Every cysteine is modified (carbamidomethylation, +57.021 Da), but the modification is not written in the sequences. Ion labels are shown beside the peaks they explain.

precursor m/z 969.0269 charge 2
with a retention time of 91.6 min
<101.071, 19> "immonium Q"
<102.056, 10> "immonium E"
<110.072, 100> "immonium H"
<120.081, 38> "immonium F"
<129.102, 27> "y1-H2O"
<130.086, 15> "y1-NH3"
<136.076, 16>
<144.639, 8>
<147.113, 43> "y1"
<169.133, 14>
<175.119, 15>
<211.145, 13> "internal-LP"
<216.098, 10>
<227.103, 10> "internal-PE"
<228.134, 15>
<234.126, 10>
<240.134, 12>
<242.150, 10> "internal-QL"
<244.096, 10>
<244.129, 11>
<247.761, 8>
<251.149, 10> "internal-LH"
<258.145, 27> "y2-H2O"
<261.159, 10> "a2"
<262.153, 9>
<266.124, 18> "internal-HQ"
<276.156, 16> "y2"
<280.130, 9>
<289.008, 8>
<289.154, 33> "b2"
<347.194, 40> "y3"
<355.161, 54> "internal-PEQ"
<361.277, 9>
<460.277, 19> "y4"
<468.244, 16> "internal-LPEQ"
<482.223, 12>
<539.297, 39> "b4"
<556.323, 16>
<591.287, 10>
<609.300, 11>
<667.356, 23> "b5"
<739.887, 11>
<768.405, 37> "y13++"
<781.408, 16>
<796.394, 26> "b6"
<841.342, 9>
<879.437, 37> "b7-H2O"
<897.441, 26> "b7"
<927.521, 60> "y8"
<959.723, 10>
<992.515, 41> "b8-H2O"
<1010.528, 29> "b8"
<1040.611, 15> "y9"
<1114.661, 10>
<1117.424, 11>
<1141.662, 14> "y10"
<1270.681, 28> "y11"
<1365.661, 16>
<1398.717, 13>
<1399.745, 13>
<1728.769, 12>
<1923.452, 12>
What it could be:
- [Formyl]-FLLHQETLPEQLLAEK, probability 0.85
Modifications: formylation on the N-terminus | Mass error: +4.5 ppm | Bonds covered: 11 of 15 | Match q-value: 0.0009 | From protein: Nuclear pore complex protein Nup133 (NUP133, Q8WUM0) | Protein's organism: Homo sapiens | Measured neutral mass: 1936.039 Da

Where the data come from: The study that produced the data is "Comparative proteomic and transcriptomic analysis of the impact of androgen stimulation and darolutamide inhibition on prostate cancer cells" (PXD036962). The sample was taken from Homo sapiens. Recorded for this sample: strain: VCaP; material: prostate cancer cell line. Proteins were subjected to digestion with trypsin. How were the spectra acquired? On Q Exactive Plus, using HCD.